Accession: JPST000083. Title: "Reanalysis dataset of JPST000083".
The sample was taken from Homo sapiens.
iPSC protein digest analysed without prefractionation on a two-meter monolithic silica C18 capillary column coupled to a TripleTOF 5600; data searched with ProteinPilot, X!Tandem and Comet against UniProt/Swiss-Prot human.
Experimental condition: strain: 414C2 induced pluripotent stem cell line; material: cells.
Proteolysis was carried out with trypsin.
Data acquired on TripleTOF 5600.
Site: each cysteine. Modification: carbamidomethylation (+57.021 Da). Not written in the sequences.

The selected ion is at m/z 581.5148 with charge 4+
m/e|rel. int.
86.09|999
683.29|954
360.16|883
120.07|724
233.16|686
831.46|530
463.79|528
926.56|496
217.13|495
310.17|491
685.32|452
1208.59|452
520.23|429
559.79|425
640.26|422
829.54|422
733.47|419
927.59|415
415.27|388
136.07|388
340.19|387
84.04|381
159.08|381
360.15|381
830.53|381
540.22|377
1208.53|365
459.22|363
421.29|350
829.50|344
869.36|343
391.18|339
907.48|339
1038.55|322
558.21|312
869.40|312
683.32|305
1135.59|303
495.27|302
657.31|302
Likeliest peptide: EGNQEVPFDVPELWYEDEK
Estimated confidence: fairly high
Not ruled out: none close
Mods: none | Precursor mass error: -1.2 ppm | Explained intensity: 18% | Bonds covered: 6 of 18 | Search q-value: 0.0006 | Protein's organism: Homo sapiens | Neutral mass: 2322.030 Da
Marked peaks:
mz,ion
391.18,y3
520.23,y4
558.21,b5
640.26,b6-NH3
683.29,y5
869.36,y6
1208.53,y9